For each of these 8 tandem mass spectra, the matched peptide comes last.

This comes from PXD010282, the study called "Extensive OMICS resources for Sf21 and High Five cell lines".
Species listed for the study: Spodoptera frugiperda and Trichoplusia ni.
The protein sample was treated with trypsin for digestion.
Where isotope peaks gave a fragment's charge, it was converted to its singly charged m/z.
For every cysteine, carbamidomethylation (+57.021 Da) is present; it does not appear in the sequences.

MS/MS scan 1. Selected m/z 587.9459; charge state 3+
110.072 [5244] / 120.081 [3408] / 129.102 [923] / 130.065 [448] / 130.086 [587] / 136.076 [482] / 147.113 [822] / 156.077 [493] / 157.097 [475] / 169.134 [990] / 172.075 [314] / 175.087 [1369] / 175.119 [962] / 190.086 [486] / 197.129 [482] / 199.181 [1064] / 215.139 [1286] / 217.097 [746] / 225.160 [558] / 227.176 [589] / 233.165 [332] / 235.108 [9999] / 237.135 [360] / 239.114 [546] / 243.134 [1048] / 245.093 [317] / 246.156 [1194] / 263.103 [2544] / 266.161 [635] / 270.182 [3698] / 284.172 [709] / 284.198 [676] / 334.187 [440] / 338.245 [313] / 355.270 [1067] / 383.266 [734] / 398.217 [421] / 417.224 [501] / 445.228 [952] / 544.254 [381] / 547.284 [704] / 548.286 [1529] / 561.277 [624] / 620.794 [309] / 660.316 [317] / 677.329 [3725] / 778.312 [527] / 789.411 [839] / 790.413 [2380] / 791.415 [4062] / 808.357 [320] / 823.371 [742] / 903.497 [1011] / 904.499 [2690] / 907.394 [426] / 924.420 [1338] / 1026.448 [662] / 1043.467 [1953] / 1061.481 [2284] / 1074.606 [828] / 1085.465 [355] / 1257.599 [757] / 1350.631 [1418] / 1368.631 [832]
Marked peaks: 147.113 y1 +K, 284.172 y2 +H, 398.217 y3 +N, 561.277 y4 +Y, 823.371 y6 +FD, 924.420 y7 +T, 1061.481 y8 +H, 1257.599 y10 +PV, 263.103 b2 +DF, 808.357 b13 2+, 129.102 y1-H2O, 130.086 y1-NH3, 266.161 y2-H2O, 544.254 y4-NH3, 907.394 y7-NH3, 1043.467 y8-H2O, 620.794 y10-NH3 2+, 1368.631 y11-H2O, 245.093 b2-H2O, 235.108 a2, 169.134 internal PV-CO, 197.129 internal PV, 215.139 internal IE-CO, 237.135 internal VH, 239.114 internal HT, 243.134 internal IE, 334.187 internal PVH, 110.072 immonium H, 120.081 immonium F, 136.076 immonium Y
Top hit: DFIEPVHTFDYNHK, 99%
Calculated monoisotopic mass: 1760.8158 Da
Bond coverage: 9 of 13
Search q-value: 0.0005
Observed mass: 1760.816 Da

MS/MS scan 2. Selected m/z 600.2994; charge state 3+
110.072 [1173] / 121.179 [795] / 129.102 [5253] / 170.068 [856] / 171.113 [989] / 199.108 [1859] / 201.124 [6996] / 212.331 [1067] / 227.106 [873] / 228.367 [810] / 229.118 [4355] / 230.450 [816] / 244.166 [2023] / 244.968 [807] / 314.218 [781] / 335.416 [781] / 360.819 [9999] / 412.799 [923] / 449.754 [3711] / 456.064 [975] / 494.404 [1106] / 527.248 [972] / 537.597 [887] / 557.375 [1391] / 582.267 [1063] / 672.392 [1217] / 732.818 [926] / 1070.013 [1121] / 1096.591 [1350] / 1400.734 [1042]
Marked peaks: 244.166 y2 +PK, 557.375 y5 +GKK, 672.392 y6 +D, 449.754 y8 2+ +PE, 1096.591 y10 +PT, 229.118 b2 +VE, 129.102 y1-H2O, 201.124 a2, 314.218 internal GKK, 527.248 internal PEDGK
Top hit: VENGDSTPTPEDGKKPK, 90%
Calculated monoisotopic mass: 1797.8745 Da
Bond coverage: 6 of 16
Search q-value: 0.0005
Observed mass: 1797.876 Da

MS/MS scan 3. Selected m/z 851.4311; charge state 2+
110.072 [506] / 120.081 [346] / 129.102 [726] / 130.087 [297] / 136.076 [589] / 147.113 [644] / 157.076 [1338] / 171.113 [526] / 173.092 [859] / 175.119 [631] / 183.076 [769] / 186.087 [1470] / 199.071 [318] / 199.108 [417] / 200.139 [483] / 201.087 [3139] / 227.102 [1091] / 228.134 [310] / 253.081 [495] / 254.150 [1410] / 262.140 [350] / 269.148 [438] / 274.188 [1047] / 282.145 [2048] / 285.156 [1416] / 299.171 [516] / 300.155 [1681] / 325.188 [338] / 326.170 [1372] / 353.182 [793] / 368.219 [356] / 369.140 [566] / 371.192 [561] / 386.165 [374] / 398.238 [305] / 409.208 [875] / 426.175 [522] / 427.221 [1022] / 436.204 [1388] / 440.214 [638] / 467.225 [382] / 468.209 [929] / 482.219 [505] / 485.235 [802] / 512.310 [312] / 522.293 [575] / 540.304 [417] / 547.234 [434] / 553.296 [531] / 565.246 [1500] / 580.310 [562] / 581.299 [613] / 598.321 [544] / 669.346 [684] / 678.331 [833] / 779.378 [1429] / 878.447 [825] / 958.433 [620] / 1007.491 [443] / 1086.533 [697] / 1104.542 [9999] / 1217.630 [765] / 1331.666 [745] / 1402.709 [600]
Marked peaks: 147.113 y1 +K, 262.140 y2 +D, 436.204 y4 +SS, 565.246 y5 +E, 678.331 y6 +I, 779.378 y7 +T, 878.447 y8 +V, 1007.491 y9 +E, 1104.542 y10 +P, 1217.630 y11 +I, 1331.666 y12 +N, 1402.709 y13 +A, 201.087 b2 +EA, 300.155 b3 +V, 371.192 b4 +A, 485.235 b5 +N, 598.321 b6 +I, 129.102 y1-H2O, 130.087 y1-NH3, 547.234 y5-H2O, 1086.533 y10-H2O, 183.076 b2-H2O, 282.145 b3-H2O, 353.182 b4-H2O, 467.225 b5-H2O, 468.209 b5-NH3, 580.310 b6-H2O, 581.299 b6-NH3, 173.092 a2, 171.113 internal AV, 186.087 internal AN, 199.108 internal PE-CO, 200.139 internal NI-CO, 227.102 internal PE, 228.134 internal NI, 285.156 internal VAN, 299.171 internal ANI, 325.188 internal NIP, 326.170 internal PEV, 398.238 internal VANI, 427.221 internal PEVT, 540.304 internal PEVTI, 669.346 internal PEVTIE
Top hit: EAVANIPEVTIESSDK, 99%
Calculated monoisotopic mass: 1700.8469 Da
Bond coverage: 13 of 15
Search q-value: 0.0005
Observed mass: 1700.848 Da

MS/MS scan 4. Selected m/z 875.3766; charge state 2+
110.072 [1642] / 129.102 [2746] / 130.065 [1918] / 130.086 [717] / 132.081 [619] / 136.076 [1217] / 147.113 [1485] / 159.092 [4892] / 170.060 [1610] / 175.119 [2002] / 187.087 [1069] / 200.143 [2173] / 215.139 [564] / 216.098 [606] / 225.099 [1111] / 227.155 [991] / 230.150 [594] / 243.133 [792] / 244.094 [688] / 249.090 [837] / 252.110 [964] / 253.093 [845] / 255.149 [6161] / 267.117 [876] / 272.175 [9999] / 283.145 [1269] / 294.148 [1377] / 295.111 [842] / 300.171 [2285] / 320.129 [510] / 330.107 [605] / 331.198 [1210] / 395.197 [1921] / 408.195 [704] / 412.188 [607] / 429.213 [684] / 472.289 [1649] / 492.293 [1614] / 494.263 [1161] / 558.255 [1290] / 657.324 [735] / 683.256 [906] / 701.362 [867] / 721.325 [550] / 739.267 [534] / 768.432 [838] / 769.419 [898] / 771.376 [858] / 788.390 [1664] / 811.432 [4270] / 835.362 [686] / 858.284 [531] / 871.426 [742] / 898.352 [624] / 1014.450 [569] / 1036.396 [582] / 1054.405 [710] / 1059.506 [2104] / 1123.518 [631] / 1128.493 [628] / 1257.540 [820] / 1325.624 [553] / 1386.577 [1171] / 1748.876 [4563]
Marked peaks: 147.113 y1 +K, 294.148 y2 +M[Oxidation], 395.197 y3 +T, 721.325 y5 +YY, 835.362 y6 +N, 300.171 b2 +WL, 429.213 b3 +E, 558.255 b4 +E, 129.102 y1-H2O, 130.086 y1-NH3, 230.150 y2-CH4SO, 331.198 y3-CH4SO, 494.263 y4-CH4SO, 657.324 y5-CH4SO, 1014.450 y8-CH4SO, 1128.493 y9-CH4SO, 1257.540 y10-CH4SO, 1386.577 y11-CH4SO, 898.352 b7-NH3, 272.175 a2, 136.076 immonium Y, 159.092 immonium W
Top hit: WLEENNENYYTM[Oxidation]K, 99%
Calculated monoisotopic mass: 1748.7352 Da
Bond coverage: 8 of 12
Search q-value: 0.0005
Observed mass: 1748.739 Da

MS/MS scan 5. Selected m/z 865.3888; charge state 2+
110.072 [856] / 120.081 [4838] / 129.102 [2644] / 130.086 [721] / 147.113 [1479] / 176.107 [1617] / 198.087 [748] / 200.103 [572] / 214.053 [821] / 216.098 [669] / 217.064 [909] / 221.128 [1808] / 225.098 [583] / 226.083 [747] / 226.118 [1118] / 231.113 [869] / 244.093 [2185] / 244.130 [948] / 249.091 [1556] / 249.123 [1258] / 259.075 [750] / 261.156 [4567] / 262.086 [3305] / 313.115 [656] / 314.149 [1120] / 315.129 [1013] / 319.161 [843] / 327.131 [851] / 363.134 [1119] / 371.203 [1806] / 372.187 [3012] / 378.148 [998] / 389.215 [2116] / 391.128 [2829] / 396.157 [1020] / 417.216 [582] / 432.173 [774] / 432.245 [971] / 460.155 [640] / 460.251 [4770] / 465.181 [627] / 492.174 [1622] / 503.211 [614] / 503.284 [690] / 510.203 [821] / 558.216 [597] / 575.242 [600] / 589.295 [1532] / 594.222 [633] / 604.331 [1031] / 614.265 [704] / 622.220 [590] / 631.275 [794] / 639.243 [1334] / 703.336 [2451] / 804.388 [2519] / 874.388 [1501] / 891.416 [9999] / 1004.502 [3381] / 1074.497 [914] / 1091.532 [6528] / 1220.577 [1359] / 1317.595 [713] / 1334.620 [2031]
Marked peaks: 147.113 y1 +K, 261.156 y2 +N, 389.215 y3 +Q, 460.251 y4 +A, 589.295 y5 +E, 703.336 y6 +N, 804.388 y7 +T, 891.416 y8 +S, 1004.502 y9 +I, 1091.532 y10 +S, 1220.577 y11 +E, 1334.620 y12 +N, 249.123 b2 +FT, 396.157 b3 +M[Oxidation], 510.203 b4 +N, 639.243 b5 +E, 129.102 y1-H2O, 130.086 y1-NH3, 244.130 y2-NH3, 371.203 y3-H2O, 372.187 y3-NH3, 874.388 y8-NH3, 1074.497 y10-NH3, 1317.595 y12-NH3, 231.113 b2-H2O, 378.148 b3-H2O, 575.242 b5-CH4SO, 622.220 b5-NH3, 221.128 a2, 198.087 internal TN-H2O, 200.103 internal AQ, 216.098 internal TN, 226.083 internal NE-H2O, 244.093 internal NE, 249.091 internal TM[Oxidation], 262.086 internal M[Oxidation]N, 315.129 internal NEA, 363.134 internal TM[Oxidation]N, 391.128 internal M[Oxidation]NE, 432.173 internal STNE, 492.174 internal TM[Oxidation]NE, 120.081 immonium F
Top hit: FTM[Oxidation]NESISTNEAQNK, 99%
Calculated monoisotopic mass: 1728.7625 Da
Bond coverage: 13 of 14
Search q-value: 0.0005
Observed mass: 1728.763 Da

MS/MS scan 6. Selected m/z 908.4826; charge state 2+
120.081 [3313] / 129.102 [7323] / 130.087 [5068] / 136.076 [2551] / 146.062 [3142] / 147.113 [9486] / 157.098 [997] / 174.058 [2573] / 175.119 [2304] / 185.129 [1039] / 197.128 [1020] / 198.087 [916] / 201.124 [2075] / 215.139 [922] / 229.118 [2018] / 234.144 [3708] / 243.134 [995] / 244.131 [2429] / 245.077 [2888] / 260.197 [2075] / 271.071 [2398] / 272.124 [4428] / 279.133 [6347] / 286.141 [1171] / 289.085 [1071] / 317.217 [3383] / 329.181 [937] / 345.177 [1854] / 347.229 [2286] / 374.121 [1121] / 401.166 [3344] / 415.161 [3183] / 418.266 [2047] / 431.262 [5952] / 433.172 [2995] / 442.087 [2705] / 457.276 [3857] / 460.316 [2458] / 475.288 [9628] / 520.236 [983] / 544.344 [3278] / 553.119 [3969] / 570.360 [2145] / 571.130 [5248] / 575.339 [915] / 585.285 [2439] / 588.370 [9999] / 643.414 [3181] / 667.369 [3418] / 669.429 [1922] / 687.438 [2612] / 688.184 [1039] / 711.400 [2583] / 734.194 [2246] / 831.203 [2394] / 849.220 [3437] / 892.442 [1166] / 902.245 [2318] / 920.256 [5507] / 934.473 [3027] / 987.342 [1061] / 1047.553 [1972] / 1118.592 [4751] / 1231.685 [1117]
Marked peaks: 147.113 y1 +K, 347.229 y3 +TV, 460.316 y4 +L, 575.339 y5 +D, 934.473 y8 +TEE, 1047.553 y9 +L, 1118.592 y10 +A, 1231.685 y11 +L, 272.124 b3 +DGV, 401.166 b4 +E, 585.285 b6 +LA, 129.102 y1-H2O, 130.087 y1-NH3, 244.131 a3, 286.141 internal GVE, 374.121 internal EED
Top hit: DGVELALALTEEDLTVK, 99%
Calculated monoisotopic mass: 1814.9513 Da
Bond coverage: 10 of 16
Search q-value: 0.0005
Observed mass: 1814.951 Da

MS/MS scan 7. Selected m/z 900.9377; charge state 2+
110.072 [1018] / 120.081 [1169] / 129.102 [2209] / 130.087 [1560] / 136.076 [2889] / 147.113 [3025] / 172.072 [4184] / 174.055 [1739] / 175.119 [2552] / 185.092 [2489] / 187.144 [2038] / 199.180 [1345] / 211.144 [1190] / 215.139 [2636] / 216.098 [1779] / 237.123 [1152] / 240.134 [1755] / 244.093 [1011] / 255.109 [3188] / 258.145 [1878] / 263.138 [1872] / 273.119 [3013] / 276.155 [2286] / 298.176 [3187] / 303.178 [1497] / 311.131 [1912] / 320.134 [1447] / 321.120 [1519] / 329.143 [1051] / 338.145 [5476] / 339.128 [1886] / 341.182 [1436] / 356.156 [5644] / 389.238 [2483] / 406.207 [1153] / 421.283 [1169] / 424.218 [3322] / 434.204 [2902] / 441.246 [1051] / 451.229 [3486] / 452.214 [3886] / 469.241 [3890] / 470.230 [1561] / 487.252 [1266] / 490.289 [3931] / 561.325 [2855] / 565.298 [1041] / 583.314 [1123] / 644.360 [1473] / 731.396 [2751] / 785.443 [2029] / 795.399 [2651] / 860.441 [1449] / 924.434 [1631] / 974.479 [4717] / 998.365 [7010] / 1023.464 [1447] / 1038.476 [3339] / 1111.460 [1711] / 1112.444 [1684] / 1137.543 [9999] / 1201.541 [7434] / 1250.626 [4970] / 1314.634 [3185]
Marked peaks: 147.113 y1 +K, 276.155 y2 +E, 389.238 y3 +L, 490.289 y4 +T, 561.325 y5 +A, 795.399 y7 +SM[Oxidation], 924.434 y8 +E, 1038.476 y9 +N, 1201.541 y10 +Y, 1314.634 y11 +I, 172.072 b2 +GN, 273.119 b3 +T, 487.252 b5 +TL, 129.102 y1-H2O, 130.087 y1-NH3, 258.145 y2-H2O, 644.360 y6-CH4SO, 731.396 y7-CH4SO, 860.441 y8-CH4SO, 974.479 y9-CH4SO, 1137.543 y10-CH4SO, 1250.626 y11-CH4SO, 255.109 b3-H2O, 356.156 b4-H2O, 469.241 b5-H2O, 583.314 b6-NH3, 136.076 immonium Y
Top hit: GNTTLIYNESM[Oxidation]ATLEK, 99%
Calculated monoisotopic mass: 1799.8611 Da
Bond coverage: 12 of 15
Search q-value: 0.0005
Observed mass: 1799.861 Da

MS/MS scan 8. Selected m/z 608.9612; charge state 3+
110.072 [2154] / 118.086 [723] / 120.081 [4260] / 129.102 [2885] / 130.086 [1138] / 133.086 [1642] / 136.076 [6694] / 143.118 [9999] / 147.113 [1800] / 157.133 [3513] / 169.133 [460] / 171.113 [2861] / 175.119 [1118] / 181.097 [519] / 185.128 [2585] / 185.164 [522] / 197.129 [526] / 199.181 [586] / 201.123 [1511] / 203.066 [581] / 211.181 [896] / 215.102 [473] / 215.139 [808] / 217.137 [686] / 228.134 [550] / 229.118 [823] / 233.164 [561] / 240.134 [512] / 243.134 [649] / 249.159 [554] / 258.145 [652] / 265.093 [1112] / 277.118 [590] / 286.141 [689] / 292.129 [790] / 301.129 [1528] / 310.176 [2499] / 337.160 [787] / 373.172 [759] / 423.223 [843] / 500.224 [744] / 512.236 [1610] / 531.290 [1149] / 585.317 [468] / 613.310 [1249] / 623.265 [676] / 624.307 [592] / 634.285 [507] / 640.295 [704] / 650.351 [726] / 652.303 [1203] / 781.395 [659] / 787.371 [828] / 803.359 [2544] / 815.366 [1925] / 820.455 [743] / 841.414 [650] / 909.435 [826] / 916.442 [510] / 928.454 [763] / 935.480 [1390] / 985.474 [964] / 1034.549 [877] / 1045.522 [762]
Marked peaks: 147.113 y1 +K, 310.176 y2 +Y, 512.236 y4 +SD, 640.295 y5 +Q, 803.359 y6 +Y, 916.442 y7 +I, 909.435 b7, 129.102 y1-H2O, 130.086 y1-NH3, 623.265 y5-NH3, 120.081 immonium F, 136.076 immonium Y
Top hit: FKDIFEEIYQSDYK, 90%
Calculated monoisotopic mass: 1823.8618 Da
Bond coverage: 6 of 13
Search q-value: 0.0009
Observed mass: 1823.862 Da